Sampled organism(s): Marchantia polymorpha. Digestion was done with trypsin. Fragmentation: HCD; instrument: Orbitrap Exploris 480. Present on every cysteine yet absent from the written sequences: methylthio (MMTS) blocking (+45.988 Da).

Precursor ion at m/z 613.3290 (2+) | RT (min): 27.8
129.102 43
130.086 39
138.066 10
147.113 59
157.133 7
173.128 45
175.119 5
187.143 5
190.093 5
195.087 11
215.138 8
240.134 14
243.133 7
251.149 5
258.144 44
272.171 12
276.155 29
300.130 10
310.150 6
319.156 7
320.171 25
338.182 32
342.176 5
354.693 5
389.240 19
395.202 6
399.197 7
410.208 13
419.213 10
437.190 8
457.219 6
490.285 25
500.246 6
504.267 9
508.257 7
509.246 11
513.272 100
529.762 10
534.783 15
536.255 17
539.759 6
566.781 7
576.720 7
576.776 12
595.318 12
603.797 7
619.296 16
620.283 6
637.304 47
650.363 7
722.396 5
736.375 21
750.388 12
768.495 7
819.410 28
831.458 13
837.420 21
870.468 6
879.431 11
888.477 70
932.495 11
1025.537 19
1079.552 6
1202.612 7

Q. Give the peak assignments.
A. y1 +K at 147.113 | y2 +E at 276.155 | y3 +I at 389.240 | y4 +T at 490.285 | y7 +NQV at 831.458 | y8 +G at 888.477 | y9 +H at 1025.537 | y9 2+ at 513.272 | b3 +SLH at 338.182 | b4 +G at 395.202 | b5 +N at 509.246 | b6 +Q at 637.304 | b6 2+ at 319.156 | b7 +V at 736.375 | b8 +T at 837.420 | b8 2+ at 419.213 | b10 +IE at 1079.552 | y1-H2O at 129.102 | y1-NH3 at 130.086 | y2-H2O at 258.144 | y8-H2O at 870.468 | y9-H2O 2+ at 504.267 | b3-H2O at 320.171 | b6-H2O at 619.296 | b6-NH3 at 620.283 | b6-H2O 2+ at 310.150 | b8-H2O at 819.410 | b8-H2O 2+ at 410.208 | b9-H2O at 932.495 | a2 at 173.128 | int TI-CO at 187.143 | int HG at 195.087 | int TI at 215.138 | int IE at 243.133 | int LH at 251.149 | int GNQ at 300.130 | int NQV at 342.176 | int GNQV at 399.197 | int HGNQ at 437.190

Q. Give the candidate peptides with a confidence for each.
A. SLHGNQVTIEK
Confidence: high, 99%